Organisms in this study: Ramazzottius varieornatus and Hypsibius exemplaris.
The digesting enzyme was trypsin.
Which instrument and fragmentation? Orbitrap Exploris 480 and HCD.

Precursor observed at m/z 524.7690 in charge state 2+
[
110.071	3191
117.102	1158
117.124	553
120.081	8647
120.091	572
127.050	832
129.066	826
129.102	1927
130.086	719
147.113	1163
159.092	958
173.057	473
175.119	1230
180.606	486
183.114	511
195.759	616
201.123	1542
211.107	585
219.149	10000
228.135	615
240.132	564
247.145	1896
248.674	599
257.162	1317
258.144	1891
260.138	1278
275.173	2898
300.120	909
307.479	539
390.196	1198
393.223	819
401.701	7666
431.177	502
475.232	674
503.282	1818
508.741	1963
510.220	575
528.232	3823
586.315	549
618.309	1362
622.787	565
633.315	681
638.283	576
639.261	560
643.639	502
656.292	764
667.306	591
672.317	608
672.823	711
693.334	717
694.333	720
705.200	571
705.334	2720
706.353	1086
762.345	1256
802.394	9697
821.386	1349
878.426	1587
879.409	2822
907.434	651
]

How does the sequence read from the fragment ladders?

Precursor neutral mass is 1047.523 Da (m/z 524.7690, charge state 2+).

The y series goes from the C-terminus, and its starting value is water plus a proton (19.018):
y1 147.113: +128.095 = K
y2 275.173: +128.060 = Q
y3 390.196: +115.023 = D
y4 503.282: +113.086 = L/I
y5 618.309: +115.027 = D
y6 705.334: +87.025 = S
y7 802.394: +97.060 = P
The last y ion falls 246.14 short of MH+, which corresponds to a gap that fits F + V (order open)

That gives <246.14>PSDLDQK; these steps do not settle the rest. L stands for leucine or isoleucine, which have the same mass.

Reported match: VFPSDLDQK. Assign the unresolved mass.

246.14: VF, 246.137 by calculation
Total: 1047.524 Da calculated, 1047.523 Da from the precursor.

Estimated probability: 0.99
Matched peaks:
120.081: imm. F
129.102: y1-H2O
130.086: y1-NH3
147.113: y1
219.149: a2
247.145: b2
257.162: y2-H2O
258.144: y2-NH3
275.173: y2
300.120: internal PSD
390.196: y3
401.701: y7 2+
431.177: internal SDLD
475.232: y8 2+
503.282: y4
528.232: internal PSDLD
618.309: y5
656.292: internal PSDLDQ
705.334: y6
802.394: y7